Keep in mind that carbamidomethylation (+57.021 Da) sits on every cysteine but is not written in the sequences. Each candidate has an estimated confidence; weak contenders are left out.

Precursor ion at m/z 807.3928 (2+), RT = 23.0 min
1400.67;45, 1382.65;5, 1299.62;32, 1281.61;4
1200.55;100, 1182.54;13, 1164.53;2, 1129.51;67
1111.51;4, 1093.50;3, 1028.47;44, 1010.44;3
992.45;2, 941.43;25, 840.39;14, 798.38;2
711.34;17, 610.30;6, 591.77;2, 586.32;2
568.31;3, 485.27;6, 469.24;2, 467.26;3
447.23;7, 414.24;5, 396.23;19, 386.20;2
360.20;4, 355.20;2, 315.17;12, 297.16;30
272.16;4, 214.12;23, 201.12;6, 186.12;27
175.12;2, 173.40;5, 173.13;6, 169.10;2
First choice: NVTVATSTETYSGQR
Match confidence: very strong, 99%
Other possibilities: none
Modifications: none
Precursor error: +1.1 ppm
Explained intensity: 96%
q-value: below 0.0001
Source protein: Protoporphyrinogen oxidase (hemY, A0A0D8FXA6)
Species: Ferrimicrobium acidiphilum
Specificity: one end was not made by the enzyme
Marked peaks: 173.13 VT-CO internal, 175.12 y1, 186.12 a2, 201.12 VT internal, 214.12 b2, 272.16 TVA internal, 297.16 b3-H2O, 315.17 b3, 360.20 y3, 396.23 b4-H2O, 414.24 b4, 447.23 y4, 467.26 b5-H2O, 485.27 b5, 568.31 b6-H2O, 586.32 b6, 591.77 y11-H2O++, 610.30 y5, 711.34 y6, 798.38 parent-H2O++, 840.39 y7, 941.43 y8, 1028.47 y9, 1111.51 y10-H2O, 1129.51 y10, 1182.54 y11-H2O, 1200.55 y11, 1281.61 y12-H2O, 1299.62 y12, 1382.65 y13-H2O, 1400.67 y13

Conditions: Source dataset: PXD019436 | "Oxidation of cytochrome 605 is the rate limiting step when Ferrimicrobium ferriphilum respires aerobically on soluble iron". The sample is from Ferrimicrobium acidiphilum DSM 19497. Sample conditions: run type: fraction series; strain: DSM 19497; material: cells; fraction: basic reverse phase fraction 05. Enzyme used for proteolysis: trypsin. Acquired on Orbitrap Fusion with HCD.